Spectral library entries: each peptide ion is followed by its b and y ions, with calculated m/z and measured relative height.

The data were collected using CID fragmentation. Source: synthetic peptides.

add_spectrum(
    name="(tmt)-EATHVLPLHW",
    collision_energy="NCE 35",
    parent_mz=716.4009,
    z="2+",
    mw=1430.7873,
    mz=[880.509,614.356,552.293,767.425,1090.646,342.156,665.377,545.827,668.357,440.758,531.298,489.285,384.216,1073.589,359.213,455.240,537.298,901.504,430.250,764.445,977.562,501.780],
    h=[10000,5869,4565,3262,3044,2174,1848,1631,1196,1087,978,761,544,435,326,326,326,326,217,217,217,109],
    assignment=["b6","b9(2+)","y4","b5","b8","y2","y5","b8(2+)","b4","b6(2+)","b3","b7(2+)","b5(2+)","y9","b1","y3","y9(2+)","y7","b2","y6","b7","y8(2+)"]
)

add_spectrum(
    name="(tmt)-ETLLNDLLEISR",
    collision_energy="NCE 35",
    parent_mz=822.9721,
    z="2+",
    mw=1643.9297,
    mz=[915.498,730.446,1286.731,800.472,1072.600,1270.709,573.345,686.429,959.516,1028.583,359.213,460.260,1141.667,1185.684,375.235,845.473,617.362,1383.793,1470.825,504.278,262.151],
    h=[10000,9302,2500,2300,2300,2300,2200,2200,2000,1700,1300,1300,1300,1300,1000,800,500,500,500,400,100],
    assignment=["b6","y6","y11","b5","y9","b9","b3","b4","y8","b7","b1","b2","b8","y10","y3","y7","y5","b10","b11","y4","y2"]
)

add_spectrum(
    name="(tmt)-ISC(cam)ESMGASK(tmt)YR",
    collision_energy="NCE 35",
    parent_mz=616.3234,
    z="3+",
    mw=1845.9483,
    mz=[752.858,564.805,836.926,719.360,755.394,806.392,343.254,590.317,709.342,910.531,427.258,521.289,430.286,782.472,937.432,994.453,455.769,629.327,175.119,338.182,391.740,695.440,853.509,1065.491,1128.603,1041.571],
    h=[10000,8198,4426,3606,2952,2131,1639,1311,1311,984,820,820,656,656,656,656,492,492,328,328,328,328,328,328,328,164],
    assignment=["y11(2+)","y8(2+)","b11(2+)","b4","b10(2+)","b5","b1","b3","y10(2+)","y6","y5(2+)","y7(2+)","b2","y4","b6","b7","y6(2+)","y9(2+)","y1","y2","y4(2+)","y3","y5","b8","y8","y7"]
)

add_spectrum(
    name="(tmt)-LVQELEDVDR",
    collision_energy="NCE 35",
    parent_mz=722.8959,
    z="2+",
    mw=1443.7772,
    mz=[1056.578,389.214,1270.673,699.424,1102.537,941.551,343.254,504.241,746.368,442.323,812.508,1003.469,570.381,875.411,1155.646,633.284,290.146],
    h=[10000,5801,5498,4600,3601,3501,2600,2600,2500,2300,1899,1700,1500,1100,800,400,100],
    assignment=["b7","y3","b9","b4","y9","b6","b1","y4","y6","b2","b5","y8","b3","y7","b8","y5","y2"]
)

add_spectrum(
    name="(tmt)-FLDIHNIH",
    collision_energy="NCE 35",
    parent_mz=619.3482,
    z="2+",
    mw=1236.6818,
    mz=[485.271,541.813,605.350,1082.620,633.347,428.250,969.536,718.434,855.493,383.204,269.161,490.323,377.239,520.263,748.374,861.458],
    h=[10000,6299,5400,3301,2300,1400,1300,1000,1000,600,500,500,400,400,100,100],
    assignment=["b6(2+)","b7(2+)","b3","b7","y5","b5(2+)","b6","b4","b5","y3","y2","b2","b1","y4","y6","y7"]
)